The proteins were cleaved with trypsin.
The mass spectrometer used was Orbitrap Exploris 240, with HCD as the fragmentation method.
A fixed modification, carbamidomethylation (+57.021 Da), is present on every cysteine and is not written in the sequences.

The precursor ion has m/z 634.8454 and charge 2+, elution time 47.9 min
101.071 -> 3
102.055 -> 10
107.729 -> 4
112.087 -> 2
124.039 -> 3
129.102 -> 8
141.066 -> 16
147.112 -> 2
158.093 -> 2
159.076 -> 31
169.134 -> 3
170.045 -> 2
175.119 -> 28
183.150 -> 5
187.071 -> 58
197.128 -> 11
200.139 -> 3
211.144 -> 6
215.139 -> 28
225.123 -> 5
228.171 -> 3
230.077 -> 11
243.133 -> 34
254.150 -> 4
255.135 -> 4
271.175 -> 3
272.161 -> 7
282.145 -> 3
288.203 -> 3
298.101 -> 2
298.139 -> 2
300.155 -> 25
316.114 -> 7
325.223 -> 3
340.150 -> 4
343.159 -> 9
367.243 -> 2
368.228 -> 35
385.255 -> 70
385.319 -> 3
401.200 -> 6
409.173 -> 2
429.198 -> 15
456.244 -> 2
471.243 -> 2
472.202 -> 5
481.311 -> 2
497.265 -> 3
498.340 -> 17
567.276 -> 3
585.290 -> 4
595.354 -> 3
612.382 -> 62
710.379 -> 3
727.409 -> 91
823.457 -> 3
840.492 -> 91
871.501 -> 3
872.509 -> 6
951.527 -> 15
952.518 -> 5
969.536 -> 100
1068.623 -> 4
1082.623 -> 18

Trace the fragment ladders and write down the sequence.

Neutral mass 1267.676 Da (precursor m/z 634.8454, 2+).

y ladder, starting at 19.018 for water plus a proton, read from the C-terminus:
y1 175.119: +156.101 = R
y2 288.203: +113.084 = L/I
y3 385.255: +97.052 = P
y4 498.340: +113.085 = L/I
y5 612.382: +114.042 = N
y6 727.409: +115.027 = D
y7 840.492: +113.083 = L/I
y8 969.536: +129.044 = E
y9 1082.623: +113.087 = L/I
Subtracting the last y ion from MH+: 186.06 = perhaps W, or A + D, or E + G (order unknown)

Series: b; read from: N-terminus; start: a proton (1.007):
b? 187.071: +186.064 = perhaps W, or A + D, or E + G (order unknown)
b? 300.155: +113.084 = L/I
b? 429.198: +129.043 = E

Partial sequence: {186.064}LELDNLPLR. L is written for L/I.

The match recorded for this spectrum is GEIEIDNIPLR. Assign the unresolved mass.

Gap 186.064 -> GE (186.064)
Peptide mass: 1267.677 Da (calculated).

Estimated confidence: secure
Peak assignments: {"Imm-E": 102.06, "Imm-R-NH3": 112.09, "y1-NH3": 158.09, "a2": 159.08, "y1": 175.12, "internal IP-CO": 183.15, "b2": 187.07, "internal IP": 211.14, "internal EI-CO": 215.14, "internal EI-H2O": 225.12, "internal DN": 230.08, "internal EI": 243.13, "y2-NH3": 271.18, "a3": 272.16, "b3-H2O": 282.15, "y2": 288.20, "b3": 300.16, "internal IDN": 343.16, "y3-H2O": 367.24, "y3-NH3": 368.23, "y3": 385.26, "a4": 401.20, "b4": 429.20, "internal IDNI": 456.24, "internal IEID": 471.24, "internal EIDN": 472.20, "y4-NH3": 481.31, "y4": 498.34, "y5-NH3": 595.35, "y5": 612.38, "y6-NH3": 710.38, "y6": 727.41, "y7": 840.49, "y8-H2O": 951.53, "y8-NH3": 952.52, "y8": 969.54, "y9": 1082.62}